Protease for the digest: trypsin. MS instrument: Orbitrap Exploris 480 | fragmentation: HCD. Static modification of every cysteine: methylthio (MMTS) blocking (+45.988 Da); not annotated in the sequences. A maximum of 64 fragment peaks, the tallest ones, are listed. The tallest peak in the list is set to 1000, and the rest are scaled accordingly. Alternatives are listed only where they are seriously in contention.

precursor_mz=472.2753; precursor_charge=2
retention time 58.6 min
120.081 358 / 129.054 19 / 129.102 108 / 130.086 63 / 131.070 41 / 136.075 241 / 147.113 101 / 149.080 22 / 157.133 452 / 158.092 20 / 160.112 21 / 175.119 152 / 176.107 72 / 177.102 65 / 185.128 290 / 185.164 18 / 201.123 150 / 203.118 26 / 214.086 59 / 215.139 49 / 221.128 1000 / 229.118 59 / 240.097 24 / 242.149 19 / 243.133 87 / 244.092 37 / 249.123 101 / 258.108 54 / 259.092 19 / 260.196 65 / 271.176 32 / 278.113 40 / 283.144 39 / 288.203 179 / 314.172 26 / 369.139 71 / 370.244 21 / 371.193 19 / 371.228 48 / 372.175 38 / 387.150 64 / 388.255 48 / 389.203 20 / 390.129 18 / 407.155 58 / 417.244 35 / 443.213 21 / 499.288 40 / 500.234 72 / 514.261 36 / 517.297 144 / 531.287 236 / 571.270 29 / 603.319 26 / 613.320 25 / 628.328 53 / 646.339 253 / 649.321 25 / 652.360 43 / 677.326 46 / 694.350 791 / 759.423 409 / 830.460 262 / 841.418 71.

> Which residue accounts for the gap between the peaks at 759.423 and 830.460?
Observed 71.037, residue mass 71.037, matched to alanine (A).

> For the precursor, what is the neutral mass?
The m/z less the proton mass (1.00728), all multiplied by 2, is 942.536 Da.

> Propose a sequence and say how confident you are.
LALEEQLK (confident)

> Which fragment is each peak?
147.113 is y1, 260.196 is y2, 388.255 is y3, 517.297 is y4, 646.339 is y5, 759.423 is y6, 830.460 is y7, 185.128 is b2, 129.102 is y1-H2O, 130.086 is y1-NH3, 370.244 is y3-H2O, 371.228 is y3-NH3, 499.288 is y4-H2O, 628.328 is y5-H2O, 157.133 is a2, 314.172 is int ALE, 369.139 is int EEQ-H2O, 371.193 is int EQL, 372.175 is int LEE, 387.150 is int EEQ, 443.213 is int ALEE, 500.234 is int LEEQ

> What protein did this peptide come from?
Myotubularin phosphatase domain-containing protein (AXG93_4413s1000, A0A176W1H4), residues 816 to 823 (shared; other genes: 1).

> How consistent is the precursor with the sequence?
Theory gives m/z 472.2766; the error is then -2.7 ppm.

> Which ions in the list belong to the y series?
y1, y2, y3, y4, y5, y6 and y7.